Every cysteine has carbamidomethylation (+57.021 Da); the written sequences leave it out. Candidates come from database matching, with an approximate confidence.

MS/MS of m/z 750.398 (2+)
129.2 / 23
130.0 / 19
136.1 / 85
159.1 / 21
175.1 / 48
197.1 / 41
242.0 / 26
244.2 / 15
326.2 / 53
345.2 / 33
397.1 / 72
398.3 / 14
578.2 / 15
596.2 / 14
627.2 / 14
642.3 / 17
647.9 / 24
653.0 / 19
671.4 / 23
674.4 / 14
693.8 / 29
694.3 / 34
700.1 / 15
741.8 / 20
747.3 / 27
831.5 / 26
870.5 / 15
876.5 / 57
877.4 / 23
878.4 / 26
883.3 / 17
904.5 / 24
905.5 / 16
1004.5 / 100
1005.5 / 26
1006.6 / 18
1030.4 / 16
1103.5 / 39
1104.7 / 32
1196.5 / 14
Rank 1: (+26)-LGEAVKECLEAVR (prob. 70%); else anything else (prob. 30%)
Neutral mass: 1498.781 Da
Labelled peaks:
y1: 175.1
y3: 345.2
y6: 747.3
y7: 876.5
y8: 1004.5
y9: 1103.5
b2: 197.1
b3: 326.2
b4: 397.1
b4 iso1: 398.3
y7 iso1: 877.4
y8 iso1: 1005.5
y9 iso1: 1104.7

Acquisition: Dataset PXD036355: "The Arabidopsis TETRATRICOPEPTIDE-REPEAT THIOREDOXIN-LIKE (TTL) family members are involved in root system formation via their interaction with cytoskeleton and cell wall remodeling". This one is from Arabidopsis thaliana. Recorded for this sample: material: seedlings (2-week-old); extract: anti-GFP immunoprecipitate. Cleavage enzyme: trypsin. These spectra were measured on Orbitrap Fusion. Expect fragment mass errors of up to 0.5 m/z.